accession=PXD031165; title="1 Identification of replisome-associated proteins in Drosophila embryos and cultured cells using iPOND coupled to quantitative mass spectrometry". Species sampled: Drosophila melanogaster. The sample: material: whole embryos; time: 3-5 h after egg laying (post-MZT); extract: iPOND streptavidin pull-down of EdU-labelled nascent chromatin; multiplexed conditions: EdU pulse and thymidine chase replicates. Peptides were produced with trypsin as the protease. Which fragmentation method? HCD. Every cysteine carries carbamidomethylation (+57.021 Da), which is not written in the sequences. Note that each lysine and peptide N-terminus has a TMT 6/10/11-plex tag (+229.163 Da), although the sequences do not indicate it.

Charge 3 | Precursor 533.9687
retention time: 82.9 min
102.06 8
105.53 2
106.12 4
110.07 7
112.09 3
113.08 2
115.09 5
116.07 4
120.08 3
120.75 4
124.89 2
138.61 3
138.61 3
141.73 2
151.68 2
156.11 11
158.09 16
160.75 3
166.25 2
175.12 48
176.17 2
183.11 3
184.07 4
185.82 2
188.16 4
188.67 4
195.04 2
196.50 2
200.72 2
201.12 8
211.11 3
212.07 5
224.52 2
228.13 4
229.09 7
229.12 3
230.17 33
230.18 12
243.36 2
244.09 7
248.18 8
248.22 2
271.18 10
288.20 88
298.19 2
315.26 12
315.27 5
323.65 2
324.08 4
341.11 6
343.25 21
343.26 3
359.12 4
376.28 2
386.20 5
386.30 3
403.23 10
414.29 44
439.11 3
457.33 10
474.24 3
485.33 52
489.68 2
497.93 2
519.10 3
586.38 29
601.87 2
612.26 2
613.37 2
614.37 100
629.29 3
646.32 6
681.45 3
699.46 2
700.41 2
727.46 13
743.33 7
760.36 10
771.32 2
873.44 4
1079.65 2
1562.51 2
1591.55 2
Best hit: IAAEILNNEDLR
Estimated confidence: near certain, 99%
Molecular formula: C66[13C]4H119N18[15N]O23
Monoisotopic mass: 1598.8831 Da
Error: +0.7 ppm
Intensity explained: 78%
Bonds covered: 10 of 11
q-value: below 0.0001
Precursor neutral mass: 1598.884 Da
Residues the ladder does not order: N8-E9
What each peak is:
102.06 immonium E
112.09 immonium R-NH3
158.09 y1-NH3
175.12 y1
201.12 internal DL-CO
228.13 internal LN
229.09 internal NN
229.12 internal DL
230.17 intact tag
244.09 internal NE
271.18 y2-NH3
288.20 y2
315.26 a1
341.11 internal NED-H2O
343.25 b1
359.12 internal NED
386.20 y3-NH3
386.30 a2
403.23 y3
414.29 b2
457.33 a3
485.33 b3
586.38 a4
614.37 b4
629.29 y5-NH3
646.32 y5
699.46 a5
727.46 b5
743.33 y6-NH3
760.36 y6
873.44 y7